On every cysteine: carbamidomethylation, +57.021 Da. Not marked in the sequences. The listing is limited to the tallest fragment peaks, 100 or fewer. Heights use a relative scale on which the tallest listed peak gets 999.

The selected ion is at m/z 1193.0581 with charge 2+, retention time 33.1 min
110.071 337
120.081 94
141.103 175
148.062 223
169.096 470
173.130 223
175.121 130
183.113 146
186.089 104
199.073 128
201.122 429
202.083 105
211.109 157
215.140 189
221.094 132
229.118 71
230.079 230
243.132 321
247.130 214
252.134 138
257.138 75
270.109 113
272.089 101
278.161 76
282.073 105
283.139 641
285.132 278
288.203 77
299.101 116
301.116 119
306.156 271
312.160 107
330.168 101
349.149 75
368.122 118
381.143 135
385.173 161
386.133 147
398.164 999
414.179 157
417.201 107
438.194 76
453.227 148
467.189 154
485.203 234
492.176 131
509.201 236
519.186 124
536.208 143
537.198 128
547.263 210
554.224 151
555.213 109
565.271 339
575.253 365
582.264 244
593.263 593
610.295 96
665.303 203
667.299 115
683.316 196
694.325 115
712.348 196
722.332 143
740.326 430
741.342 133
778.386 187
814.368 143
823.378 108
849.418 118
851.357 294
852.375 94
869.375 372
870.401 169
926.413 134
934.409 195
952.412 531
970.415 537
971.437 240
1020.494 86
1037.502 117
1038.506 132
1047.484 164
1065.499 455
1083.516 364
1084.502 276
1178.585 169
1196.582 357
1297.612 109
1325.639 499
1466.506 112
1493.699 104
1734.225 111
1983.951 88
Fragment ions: y1 +E at 148.062; y2 +V at 247.130; b4 at 385.173; b6 +AH at 593.263; b7 +F at 740.326; b8 +E at 869.375; b9 +T at 970.415; b10 +I at 1083.516; b11 +I at 1196.582; b12 +E at 1325.639; b14 +PA at 1493.699; y2-H2O at 229.118; y18-NH3 at 1983.951; b2-H2O at 199.073; b3-H2O at 270.109; b5-H2O at 438.194; b6-H2O at 575.253; b7-H2O at 722.332; b8-H2O at 851.357; b9-H2O at 952.412; b10-H2O at 1065.499; b11-H2O at 1178.585; a6 at 565.271; int PAN at 283.139; int PAH at 306.156; int PAND at 398.164; int PAHFE at 582.264; int PAHFET at 683.316; immonium H at 110.071; immonium F at 120.081
Call: ESAPAHFETIIEPANDSSLEVE
Probability correct: 99%
Mass error: -0.1 ppm | Backbone bonds with an ion: 11 of 21 | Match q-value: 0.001 | Observed mass: 2384.102 Da | Termini: one end was not made by the enzyme | Order not fixed by the main ion series: E1-P4, A5-H6, P13-A14, N15-E20

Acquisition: The study covers Rattus norvegicus and Clonorchis sinensis. The sample was digested using trypsin. Measured on LTQ Orbitrap Elite.